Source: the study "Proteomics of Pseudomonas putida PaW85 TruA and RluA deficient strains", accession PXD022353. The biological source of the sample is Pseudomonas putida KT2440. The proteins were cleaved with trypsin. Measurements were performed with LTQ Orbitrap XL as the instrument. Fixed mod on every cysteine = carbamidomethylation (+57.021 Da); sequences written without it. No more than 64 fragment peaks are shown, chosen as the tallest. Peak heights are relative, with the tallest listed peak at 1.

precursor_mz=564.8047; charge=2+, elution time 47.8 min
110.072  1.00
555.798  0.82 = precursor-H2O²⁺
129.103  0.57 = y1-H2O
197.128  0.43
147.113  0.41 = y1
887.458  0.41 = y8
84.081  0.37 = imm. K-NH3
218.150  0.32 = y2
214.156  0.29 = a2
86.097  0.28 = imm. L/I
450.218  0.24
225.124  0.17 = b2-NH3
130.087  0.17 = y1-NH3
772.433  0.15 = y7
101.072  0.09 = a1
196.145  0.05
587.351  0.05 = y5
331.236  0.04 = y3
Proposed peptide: QLDGQQQLAK (prob. 99%)
Precursor mass error: +1.2 ppm
Explained intensity: 71%
Cleavages seen: 6 of 9
Protein: Abasic site processing protein (PP_0758, Q88PU0)
Residues: 41-50
Taxon: Pseudomonas putida